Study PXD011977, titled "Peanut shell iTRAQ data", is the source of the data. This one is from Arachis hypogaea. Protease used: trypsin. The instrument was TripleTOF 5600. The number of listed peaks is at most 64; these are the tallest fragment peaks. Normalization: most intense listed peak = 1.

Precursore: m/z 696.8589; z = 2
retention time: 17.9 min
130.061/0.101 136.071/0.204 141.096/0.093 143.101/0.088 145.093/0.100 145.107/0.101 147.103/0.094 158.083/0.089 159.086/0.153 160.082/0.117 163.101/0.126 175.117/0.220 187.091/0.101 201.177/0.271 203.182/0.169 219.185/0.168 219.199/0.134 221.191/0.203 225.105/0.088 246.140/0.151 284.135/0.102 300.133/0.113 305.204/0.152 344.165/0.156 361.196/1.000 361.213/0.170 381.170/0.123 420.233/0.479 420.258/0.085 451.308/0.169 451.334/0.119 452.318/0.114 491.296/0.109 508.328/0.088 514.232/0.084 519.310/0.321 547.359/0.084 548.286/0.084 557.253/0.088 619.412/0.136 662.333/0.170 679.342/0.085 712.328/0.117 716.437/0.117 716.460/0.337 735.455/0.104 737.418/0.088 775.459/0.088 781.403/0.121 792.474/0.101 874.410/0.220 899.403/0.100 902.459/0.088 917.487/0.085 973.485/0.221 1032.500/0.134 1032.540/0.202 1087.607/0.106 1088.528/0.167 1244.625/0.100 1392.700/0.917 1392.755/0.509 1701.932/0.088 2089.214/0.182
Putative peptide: [iTRAQ8plex]-DVPDSVDWR, probability 98%
PTMs: an iTRAQ 8-plex tag on the N-terminus
Mass error: +3.2 ppm
Intensity explained: 36%
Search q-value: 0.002
Precursor neutral mass: 1391.703 Da
Order not shown by the fragments: P3-D4, S5-V6
What each peak is: y1 at 175.117 | y2-NH3 at 344.165 | y2 at 361.196 | b1 at 420.233 | b2 at 519.310 | y5 at 662.333 | y7 at 874.410 | b6 at 917.487 | y8 at 973.485 | b7 at 1032.500 | prec at 1392.700